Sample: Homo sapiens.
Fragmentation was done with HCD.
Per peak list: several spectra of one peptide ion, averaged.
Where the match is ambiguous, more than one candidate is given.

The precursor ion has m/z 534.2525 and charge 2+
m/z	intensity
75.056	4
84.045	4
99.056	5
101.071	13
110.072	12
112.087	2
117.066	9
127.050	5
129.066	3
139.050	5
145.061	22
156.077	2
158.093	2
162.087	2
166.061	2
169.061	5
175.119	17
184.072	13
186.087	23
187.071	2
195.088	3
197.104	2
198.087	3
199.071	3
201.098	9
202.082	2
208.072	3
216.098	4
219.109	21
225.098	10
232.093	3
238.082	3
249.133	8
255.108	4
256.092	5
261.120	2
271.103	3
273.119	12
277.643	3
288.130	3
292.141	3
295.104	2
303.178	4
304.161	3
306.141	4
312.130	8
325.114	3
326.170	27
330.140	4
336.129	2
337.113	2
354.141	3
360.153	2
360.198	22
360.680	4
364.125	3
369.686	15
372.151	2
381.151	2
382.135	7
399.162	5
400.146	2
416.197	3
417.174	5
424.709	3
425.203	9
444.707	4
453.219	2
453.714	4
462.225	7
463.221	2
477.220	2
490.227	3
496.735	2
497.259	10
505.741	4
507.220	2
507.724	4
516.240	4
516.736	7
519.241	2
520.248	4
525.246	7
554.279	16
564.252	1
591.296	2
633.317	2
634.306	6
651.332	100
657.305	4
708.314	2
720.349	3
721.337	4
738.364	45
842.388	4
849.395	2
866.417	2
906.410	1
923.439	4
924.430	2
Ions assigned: {"84.045": "imm(Q-17)", "101.071": "imm(Q)", "110.072": "imm(H)", "112.087": "imm(R-17)", "117.066": "a2", "127.050": "b2-18", "145.061": "b2", "158.093": "y1-17", "175.119": "y1", "184.072": "b3-18", "186.087": "int. GQ", "195.088": "int. GH", "198.087": "int. QS-18", "202.082": "b3", "216.098": "int. QS", "255.108": "int. SGQ-18", "273.119": "int. SGQ", "277.643": "y5^2", "292.141": "int. PGH", "303.178": "y2", "312.130": "b4-18", "326.170": "y6^2", "330.140": "b4", "360.153": "int. SGQS", "360.198": "y3", "360.680": "y7-18^2", "369.686": "y7^2", "399.162": "b5-18", "400.146": "b5-17", "417.174": "b5", "424.709": "y8-18^2", "425.203": "y8-17^2", "453.219": "y9-18^2", "453.714": "y9-17^2", "462.225": "y9^2", "477.220": "int. PGHGQ", "496.735": "y10-18^2", "497.259": "y4", "505.741": "y10^2", "525.246": "prec-18^2", "554.279": "y5", "634.306": "y6-17", "651.332": "y6", "720.349": "y7-18", "721.337": "y7-17", "738.364": "y7", "849.395": "y8-17", "866.417": "y8", "906.410": "y9-17", "923.439": "y9", "924.430": "y9 iso1"}
What it could be:
  GSGQSPGHGQR, probability 0.99
Modified residues: none
Matched intensity: 72%
Protein: Hornerin (HRNR, Q86YZ3)
Taxon: Homo sapiens
Order not fixed by the main ion series: none